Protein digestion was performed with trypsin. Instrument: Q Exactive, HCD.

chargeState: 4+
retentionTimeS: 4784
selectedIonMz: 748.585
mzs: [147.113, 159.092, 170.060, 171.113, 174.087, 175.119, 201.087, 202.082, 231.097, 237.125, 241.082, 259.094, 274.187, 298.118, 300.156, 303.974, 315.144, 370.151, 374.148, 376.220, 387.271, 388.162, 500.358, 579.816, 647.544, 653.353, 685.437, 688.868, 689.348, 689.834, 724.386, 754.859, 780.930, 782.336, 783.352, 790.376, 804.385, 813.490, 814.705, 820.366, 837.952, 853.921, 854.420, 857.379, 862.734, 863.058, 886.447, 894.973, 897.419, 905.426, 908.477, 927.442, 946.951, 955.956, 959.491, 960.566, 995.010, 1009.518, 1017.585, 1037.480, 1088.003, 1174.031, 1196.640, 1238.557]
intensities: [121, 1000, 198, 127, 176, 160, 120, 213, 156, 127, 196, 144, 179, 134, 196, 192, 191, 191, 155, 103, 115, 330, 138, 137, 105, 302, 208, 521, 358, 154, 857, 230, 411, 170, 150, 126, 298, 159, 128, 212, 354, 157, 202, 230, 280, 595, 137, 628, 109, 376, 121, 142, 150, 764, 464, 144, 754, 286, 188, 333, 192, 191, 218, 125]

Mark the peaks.
y1+ +K 147.113
y3+ +TQ 376.220
y6+ +NHY 790.376
y7+ +H 927.442
y11++ 689.348
y12++ +M 754.859
y13++ +V 804.385
y14++ +V 853.921
y15++ +C 905.426
y16++ +T 955.956
y17++ +Y 1037.480
y18++ +T 1088.003
y20++ +GD 1174.031
y21++ +E 1238.557
b2+ +NS 202.082
b3+ +W 388.162
y16-H2O++ 946.951
b3-H2O+ 370.151
a2+ 174.087
immonium W 159.092
y14++ iso1 854.420

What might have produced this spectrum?
NSWQEGDTYTCVVMHEALHNHYTQK (99%)

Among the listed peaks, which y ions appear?
y1, y3, y6, y7, y11, y12, y13, y14, y15, y16, y17, y18, y20 and y21.

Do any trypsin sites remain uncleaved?
Missed sites: 0.

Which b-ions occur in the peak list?
b2 and b3.

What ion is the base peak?
The peak at m/z 159.092 belongs to immonium W, i.e. the immonium ion of tryptophan.